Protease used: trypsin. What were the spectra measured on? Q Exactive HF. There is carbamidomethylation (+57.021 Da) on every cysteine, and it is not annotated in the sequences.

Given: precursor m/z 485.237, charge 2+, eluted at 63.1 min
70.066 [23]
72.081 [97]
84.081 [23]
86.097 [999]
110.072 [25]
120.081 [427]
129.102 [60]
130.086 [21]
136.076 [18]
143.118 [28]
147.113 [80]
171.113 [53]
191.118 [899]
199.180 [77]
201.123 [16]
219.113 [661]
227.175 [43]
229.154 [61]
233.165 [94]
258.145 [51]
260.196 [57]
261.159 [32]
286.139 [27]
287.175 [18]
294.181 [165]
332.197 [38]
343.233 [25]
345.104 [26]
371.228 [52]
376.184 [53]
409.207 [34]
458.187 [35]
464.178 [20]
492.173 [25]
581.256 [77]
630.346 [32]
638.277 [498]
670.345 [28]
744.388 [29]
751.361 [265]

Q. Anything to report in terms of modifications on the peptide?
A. No, nothing to report.

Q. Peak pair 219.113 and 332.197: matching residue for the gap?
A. The spacing of 113.084 matches leucine or isoleucine (L/I), whose residue mass is 113.084.

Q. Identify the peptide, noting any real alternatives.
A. AFIGGDDFK (firm)

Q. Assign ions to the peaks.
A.
86.097: Imm-L/I
191.118: a2
219.113: b2
638.277: y6
120.081: Imm-F
751.361: y7
294.181: y2
233.165: int. FI-CO
147.113: y1
581.256: y5
129.102: y1-H2O
171.113: int. IG
376.184: y7++
332.197: b3
409.207: y3
261.159: int. FI
143.118: int. IG-CO
345.104: int. GGDD
84.081: Imm-K-NH3
130.086: y1-NH3

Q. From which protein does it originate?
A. Inositol-3-phosphate synthase (INO1, J9VYL3), residues 332 to 340.

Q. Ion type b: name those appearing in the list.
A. b2 and b3.